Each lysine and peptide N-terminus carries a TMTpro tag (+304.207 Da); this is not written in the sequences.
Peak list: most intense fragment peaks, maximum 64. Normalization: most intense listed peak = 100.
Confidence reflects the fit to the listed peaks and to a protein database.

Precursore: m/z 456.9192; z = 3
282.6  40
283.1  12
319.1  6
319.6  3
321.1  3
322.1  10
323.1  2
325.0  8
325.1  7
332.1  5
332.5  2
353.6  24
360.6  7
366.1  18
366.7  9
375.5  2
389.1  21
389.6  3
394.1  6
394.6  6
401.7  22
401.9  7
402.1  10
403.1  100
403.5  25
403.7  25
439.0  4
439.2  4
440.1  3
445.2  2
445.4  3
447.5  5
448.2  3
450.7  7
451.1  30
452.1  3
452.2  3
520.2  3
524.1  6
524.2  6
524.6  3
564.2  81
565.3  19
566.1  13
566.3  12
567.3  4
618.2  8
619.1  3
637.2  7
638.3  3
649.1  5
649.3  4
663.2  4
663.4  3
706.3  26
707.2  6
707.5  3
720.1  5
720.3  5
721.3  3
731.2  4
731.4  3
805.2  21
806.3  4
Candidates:
* TNEGVIEFR 99%
Modifications: only the fixed ones
Monoisotopic mass: 1367.7370 Da
Mass error: -0.9 ppm
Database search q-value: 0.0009
Neutral mass: 1367.736 Da
Order not shown by the fragments: T1-N2, F8-R9
Annotated peaks:
ion	m/z
y4^2+	282.6
y2	322.1
b4^2+	353.6
b5^2+	403.1
y3	451.1
y3 iso1	452.1
b2	520.2
y4	564.2
y4 iso1	565.3
b3	649.1
y5	663.2
b4	706.3
b4 iso1	707.2
y6	720.3
y6 iso1	721.3
b5	805.2
b5 iso1	806.3

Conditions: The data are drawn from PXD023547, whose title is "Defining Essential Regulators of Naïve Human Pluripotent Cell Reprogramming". The sample originates from Homo sapiens. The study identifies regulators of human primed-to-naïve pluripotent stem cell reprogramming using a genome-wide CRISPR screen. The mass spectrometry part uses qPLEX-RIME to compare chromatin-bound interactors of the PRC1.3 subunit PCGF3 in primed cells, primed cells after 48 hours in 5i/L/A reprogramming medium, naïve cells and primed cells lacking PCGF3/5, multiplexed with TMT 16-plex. Conditions of this sample: material: pluripotent stem cell chromatin; extract: anti-PCGF3+5 chromatin immunoprecipitation (RIME). The digesting enzyme was trypsin. Tandem mass spectra were obtained on Orbitrap Fusion Lumos by means of CID fragmentation. Expect fragment mass errors of up to 0.5 m/z.